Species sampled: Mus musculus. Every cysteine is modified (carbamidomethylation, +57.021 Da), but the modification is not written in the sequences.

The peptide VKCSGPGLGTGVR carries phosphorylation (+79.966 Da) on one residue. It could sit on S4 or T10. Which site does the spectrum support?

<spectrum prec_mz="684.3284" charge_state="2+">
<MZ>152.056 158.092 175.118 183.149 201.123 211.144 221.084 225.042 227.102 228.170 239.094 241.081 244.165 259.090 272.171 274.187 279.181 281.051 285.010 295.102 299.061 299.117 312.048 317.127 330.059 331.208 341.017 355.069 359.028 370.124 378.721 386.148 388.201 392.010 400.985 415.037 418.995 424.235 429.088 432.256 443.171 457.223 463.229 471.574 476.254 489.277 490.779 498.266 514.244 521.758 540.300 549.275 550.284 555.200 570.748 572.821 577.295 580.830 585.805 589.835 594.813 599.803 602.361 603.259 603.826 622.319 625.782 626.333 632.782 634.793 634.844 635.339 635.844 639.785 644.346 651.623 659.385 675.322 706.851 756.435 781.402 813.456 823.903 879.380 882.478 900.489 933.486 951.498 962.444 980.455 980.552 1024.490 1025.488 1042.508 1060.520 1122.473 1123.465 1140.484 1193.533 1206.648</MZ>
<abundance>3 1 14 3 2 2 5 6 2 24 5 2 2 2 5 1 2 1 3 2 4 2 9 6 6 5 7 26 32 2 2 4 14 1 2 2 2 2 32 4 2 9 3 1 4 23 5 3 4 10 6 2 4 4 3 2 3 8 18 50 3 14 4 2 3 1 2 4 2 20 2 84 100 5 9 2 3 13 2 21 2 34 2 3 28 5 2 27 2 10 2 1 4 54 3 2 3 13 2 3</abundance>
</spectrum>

Checked against y5 at 489.277, y8 at 756.435 and y9 at 813.456: S4 fits, no fit for T10. The modification is placed on S4, which gives VKCS[+79.9663]GPGLGTGVR.

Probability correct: 99%
Annotation: 158.092: y1-NH3, 175.118: y1, 211.144: b2-NH3, 228.170: b2, 274.187: y2, 331.208: y3, 378.721: y8^2, 388.201: b3, 432.256: y4, 457.223: b4-H3PO4, 489.277: y5, 514.244: b5-H3PO4, 521.758: y11-H3PO4^2, 555.200: b4, 570.748: y11^2, 585.805: y12-H3PO4^2, 602.361: y6, 634.793: y12^2, 635.339: prec-H3PO4^2, 635.844: prec-H3PO4^2 M+1, 659.385: y7, 675.322: prec-H2O^2, 756.435: y8, 781.402: b8-H3PO4, 813.456: y9, 879.380: b8, 882.478: y10-H3PO4, 962.444: y10-H2O, 980.455: y10, 1042.508: y11-H3PO4, 1122.473: y11-H2O, 1123.465: y11-NH3, 1140.484: y11, 1193.533: b12